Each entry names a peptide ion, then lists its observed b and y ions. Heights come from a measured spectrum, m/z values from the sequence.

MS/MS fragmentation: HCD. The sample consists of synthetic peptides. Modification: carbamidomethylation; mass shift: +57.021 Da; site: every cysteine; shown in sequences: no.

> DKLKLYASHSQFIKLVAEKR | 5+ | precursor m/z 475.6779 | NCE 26
175.119(20) y1
243.158(4) b4++
244.129(20) b2
252.150(18) y4++
299.700(27) b5++
301.685(27) y5++
303.214(35) y2
352.866(10) b9+++
357.213(15) b3
358.227(23) y6++
368.569(6) y9+++
381.231(9) b6++
381.877(12) b10+++
411.256(5) y10+++
422.274(25) y7++
424.563(26) b11+++
432.257(29) y3
440.266(47) y11+++
460.266(10) b8++
473.586(4) b12+++
478.816(19) y8++
485.308(24) b4
485.953(20) y12+++
503.294(100) y4
514.963(33) y13+++
528.795(27) b9++
538.642(76) y14+++
552.350(52) y9++
572.311(8) b10++
591.673(6) b15+++
592.997(87) y15+++
598.392(5) b5
602.362(45) y5
616.380(16) y10++
630.691(42) y16+++
636.341(11) b11++
659.896(19) y11++
673.390(8) y17+++
709.875(32) b12++
715.446(19) y6
766.417(19) b13++
771.941(10) y13++
830.464(6) b14++
843.541(6) y7

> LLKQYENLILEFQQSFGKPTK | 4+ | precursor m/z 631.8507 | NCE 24
147.113(2) y1
227.175(7) b2
345.213(7) y3
388.221(3) b6++
445.243(10) b7++
470.586(6) y12+++
501.785(24) b8++
508.280(4) y13+++
510.777(3) y9++
530.330(2) y5
558.327(6) b9++
584.311(16) y10++
648.833(30) y11++
705.375(100) y12++
761.917(40) y13++
764.430(4) y7
766.742(14) y19+++
775.435(3) b6
804.437(6) y20+++
818.459(8) y14++
875.480(8) y15++
889.478(11) b7
892.489(4) y8
1002.562(14) b8
1020.547(2) y9
1085.563(1) y18++
1115.646(3) b9
1167.616(1) y10

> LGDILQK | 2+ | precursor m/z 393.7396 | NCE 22
147.113(7) y1
171.113(19) b2
251.173(1) y4++
275.171(6) y2
286.140(12) b3
308.687(1) y5++
337.198(1) y6++
388.255(12) y3
399.224(7) b4
501.340(10) y4
512.308(2) b5
616.366(32) y5
640.366(2) b6
673.388(100) y6

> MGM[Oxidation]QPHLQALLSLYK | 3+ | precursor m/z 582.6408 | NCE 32
147.113(24) y1
189.069(18) b2
310.176(35) y2
336.105(9) b3
349.641(3) b6++
406.183(1) b7++
423.260(8) y3
464.163(4) b4
470.212(2) b8++
505.731(6) b9++
510.292(20) y4
561.216(1) b5
562.273(5) b10++
593.353(23) y10++
618.815(2) b11++
623.376(16) y5
641.880(61) y11++
662.331(2) b12++
698.275(4) b6
705.909(6) y12++
736.460(11) y6
779.427(17) y13++
807.497(21) y7
807.937(100) y14++
811.359(2) b7
935.556(21) y8
939.418(1) b8
1010.455(3) b9
1048.640(18) y9
1123.539(2) b10
1185.699(7) y10
1282.752(20) y11
1323.655(1) b12

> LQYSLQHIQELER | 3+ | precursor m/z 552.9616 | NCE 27
175.119(2) y1
242.150(23) b2
304.162(1) y2
405.213(1) b3
417.246(1) y3
435.727(1) b7++
462.749(5) y7++
492.245(1) b4
526.778(4) y8++
546.288(3) y4
583.320(6) y9++
620.820(1) b10++
626.836(20) y10++
674.347(7) y5
708.367(100) y11++
733.388(1) b6
772.397(7) y12++
787.431(6) y6
870.447(1) b7
924.490(8) y7
1052.548(2) y8
1165.632(1) y9
1252.664(1) y10

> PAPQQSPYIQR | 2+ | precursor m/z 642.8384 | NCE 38
169.097(19) b2
175.119(22) y1
266.150(1) b3
303.178(16) y2
338.692(11) y5++
382.208(3) y6++
394.208(2) b4
416.262(11) y3
510.267(1) y8++
558.793(16) y9++
579.325(8) y4
676.378(79) y5
763.410(85) y6
891.468(100) y7
1019.527(40) y8
1116.580(40) y9
1187.617(6) y10

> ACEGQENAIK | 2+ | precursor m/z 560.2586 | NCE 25
147.113(16) y1
232.075(80) b2
260.197(14) y2
331.234(9) y3
361.118(22) b3
445.277(12) y4
524.740(28) y9++
574.320(14) y5
759.400(75) y7
888.442(100) y8